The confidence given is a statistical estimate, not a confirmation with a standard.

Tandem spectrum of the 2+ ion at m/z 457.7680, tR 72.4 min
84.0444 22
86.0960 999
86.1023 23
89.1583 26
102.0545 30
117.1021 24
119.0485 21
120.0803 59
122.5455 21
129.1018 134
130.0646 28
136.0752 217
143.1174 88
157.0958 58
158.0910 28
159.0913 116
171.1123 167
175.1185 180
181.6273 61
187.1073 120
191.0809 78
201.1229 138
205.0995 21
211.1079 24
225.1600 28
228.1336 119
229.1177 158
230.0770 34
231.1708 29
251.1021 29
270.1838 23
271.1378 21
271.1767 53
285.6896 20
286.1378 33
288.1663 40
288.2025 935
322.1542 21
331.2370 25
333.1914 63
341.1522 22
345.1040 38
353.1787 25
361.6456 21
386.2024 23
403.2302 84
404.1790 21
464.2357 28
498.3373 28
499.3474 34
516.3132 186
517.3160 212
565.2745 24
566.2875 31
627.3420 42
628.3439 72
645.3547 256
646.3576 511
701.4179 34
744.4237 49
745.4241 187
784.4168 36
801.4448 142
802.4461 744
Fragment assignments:
175.1185: y1 +R
288.2025: y2 +L
403.2302: y3 +D
516.3132: y4 +L
645.3547: y5 +E
744.4237: y6 +V
801.4448: y7 +G
171.1123: b2 +LG
270.1838: b3 +V
158.0910: y1-NH3
271.1767: y2-NH3
386.2024: y3-NH3
784.4168: y7-NH3
143.1174: a2
129.1018: internal GV-CO
157.0958: internal GV
201.1229: internal VE-CO
211.1079: internal VE-H2O
229.1177: internal VE
286.1378: internal GVE
84.0444: imm. E-H2O
86.0960: imm. L/I
102.0545: imm. E
Best candidate: LGVELDLR (prob. 99%)
Precursor error: -2.0 ppm | Intensity explained: 54% | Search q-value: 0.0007 | Protein's organism: Arabidopsis thaliana | Measured neutral mass: 913.521 Da | Stretches of unproven order: none

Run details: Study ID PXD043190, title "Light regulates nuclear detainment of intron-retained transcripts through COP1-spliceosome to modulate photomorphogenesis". The sample is from Arabidopsis thaliana. Sample details: genotype: DCS2 overexpression (YFP tag); treatment: immunoprecipitation bait DCS2 (YFP tag). For digestion, trypsin was used. How were the spectra acquired? On Orbitrap Fusion, using HCD.